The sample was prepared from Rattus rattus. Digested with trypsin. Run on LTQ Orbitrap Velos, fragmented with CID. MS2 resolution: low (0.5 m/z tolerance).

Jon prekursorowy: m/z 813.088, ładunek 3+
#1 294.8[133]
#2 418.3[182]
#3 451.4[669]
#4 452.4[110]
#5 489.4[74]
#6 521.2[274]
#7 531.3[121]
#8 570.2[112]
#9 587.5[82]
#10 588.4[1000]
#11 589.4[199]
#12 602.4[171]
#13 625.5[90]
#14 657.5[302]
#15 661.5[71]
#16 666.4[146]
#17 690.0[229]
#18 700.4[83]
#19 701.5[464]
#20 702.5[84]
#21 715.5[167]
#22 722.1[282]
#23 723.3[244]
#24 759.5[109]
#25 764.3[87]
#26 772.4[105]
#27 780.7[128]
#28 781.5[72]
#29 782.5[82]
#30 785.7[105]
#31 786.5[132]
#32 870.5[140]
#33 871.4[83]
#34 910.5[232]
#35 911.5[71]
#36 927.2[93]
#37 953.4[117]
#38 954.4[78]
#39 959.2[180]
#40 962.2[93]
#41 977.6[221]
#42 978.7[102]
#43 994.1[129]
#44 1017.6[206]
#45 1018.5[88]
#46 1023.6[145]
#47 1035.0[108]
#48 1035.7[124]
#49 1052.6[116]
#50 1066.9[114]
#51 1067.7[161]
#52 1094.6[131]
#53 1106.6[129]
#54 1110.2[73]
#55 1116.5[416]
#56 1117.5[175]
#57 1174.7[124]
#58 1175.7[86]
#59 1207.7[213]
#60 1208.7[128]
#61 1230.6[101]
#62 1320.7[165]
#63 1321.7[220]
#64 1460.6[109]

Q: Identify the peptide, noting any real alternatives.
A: [iTRAQ8plex]-TDSDM[Oxidation]FVNTEYLIHK[iTRAQ8plex] 99%

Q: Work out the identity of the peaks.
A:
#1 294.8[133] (y2^2)
#2 418.3[182] (none)
#3 451.4[669] (y1)
#4 452.4[110] (y1+i)
#5 489.4[74] (y5^2)
#6 521.2[274] (b2)
#7 531.3[121] (none)
#8 570.2[112] (none)
#9 587.5[82] (none)
#10 588.4[1000] (y2)
#11 589.4[199] (y2+i)
#12 602.4[171] (none)
#13 625.5[90] (none)
#14 657.5[302] (b9-18^2)
#15 661.5[71] (y8^2)
#16 666.4[146] (b9^2)
#17 690.0[229] (none)
#18 700.4[83] (none)
#19 701.5[464] (y3)
#20 702.5[84] (y3+i)
#21 715.5[167] (none)
#22 722.1[282] (b10-18^2)
#23 723.3[244] (none)
#24 759.5[109] (none)
#25 764.3[87] (none)
#26 772.4[105] (none)
#27 780.7[128] (none)
#28 781.5[72] (none)
#29 782.5[82] (none)
#30 785.7[105] (none)
#31 786.5[132] (none)
#32 870.5[140] (b5)
#33 871.4[83] (b5+i)
#34 910.5[232] (none)
#35 911.5[71] (none)
#36 927.2[93] (none)
#37 953.4[117] (none)
#38 954.4[78] (none)
#39 959.2[180] (y13^2)
#40 962.2[93] (none)
#41 977.6[221] (y5)
#42 978.7[102] (y5+i)
#43 994.1[129] (b14^2)
#44 1017.6[206] (b6)
#45 1018.5[88] (b6+i)
#46 1023.6[145] (none)
#47 1035.0[108] (none)
#48 1035.7[124] (none)
#49 1052.6[116] (none)
#50 1066.9[114] (none)
#51 1067.7[161] (none)
#52 1094.6[131] (none)
#53 1106.6[129] (y6)
#54 1110.2[73] (none)
#55 1116.5[416] (b7)
#56 1117.5[175] (b7+i)
#57 1174.7[124] (none)
#58 1175.7[86] (none)
#59 1207.7[213] (y7)
#60 1208.7[128] (y7+i)
#61 1230.6[101] (b8)
#62 1320.7[165] (none)
#63 1321.7[220] (y8)
#64 1460.6[109] (b10)

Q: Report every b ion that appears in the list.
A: b2, b5, b6, b7, b8, b9, b10 and b14.